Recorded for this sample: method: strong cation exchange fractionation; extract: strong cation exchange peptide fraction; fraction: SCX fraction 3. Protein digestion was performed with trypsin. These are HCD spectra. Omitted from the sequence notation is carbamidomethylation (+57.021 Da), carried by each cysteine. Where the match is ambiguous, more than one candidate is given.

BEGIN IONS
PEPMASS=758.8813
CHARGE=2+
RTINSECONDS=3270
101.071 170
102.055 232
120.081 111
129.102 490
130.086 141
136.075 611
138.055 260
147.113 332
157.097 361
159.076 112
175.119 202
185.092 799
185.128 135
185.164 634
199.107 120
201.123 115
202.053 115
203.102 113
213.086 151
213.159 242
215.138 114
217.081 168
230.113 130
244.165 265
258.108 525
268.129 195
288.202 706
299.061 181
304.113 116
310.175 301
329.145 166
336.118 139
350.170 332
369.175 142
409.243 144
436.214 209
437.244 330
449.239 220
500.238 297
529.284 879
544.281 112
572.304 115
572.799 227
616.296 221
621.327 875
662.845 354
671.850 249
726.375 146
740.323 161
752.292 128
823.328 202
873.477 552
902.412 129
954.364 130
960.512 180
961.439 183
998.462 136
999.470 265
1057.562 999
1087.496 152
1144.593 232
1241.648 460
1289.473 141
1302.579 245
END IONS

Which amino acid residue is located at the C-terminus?
Residue: arginine (R).

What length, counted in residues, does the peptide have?
15 residues in total.

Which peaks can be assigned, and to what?
175.12 y1 +R; 436.21 y4 +SSS; 873.48 y8; 437.24 y8(2+); 960.51 y9 +S; 1057.56 y10 +P; 529.28 y10(2+); 1144.59 y11 +S; 572.80 y11(2+); 1241.65 y12 +P; 621.33 y12(2+); 671.85 y13(2+) +T; 662.85 y13-H2O(2+); 258.11 b3-H2O; 369.18 internal-PSPS

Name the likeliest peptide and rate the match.
SSTPSPSPLNLSSSR
Assignment confidence: 99%
Not ruled out: none in contention

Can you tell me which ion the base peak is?
The peak at m/z 1057.562 is assigned to y10, which represents the last 10 residues (PSPLNLSSSR), charge 1+.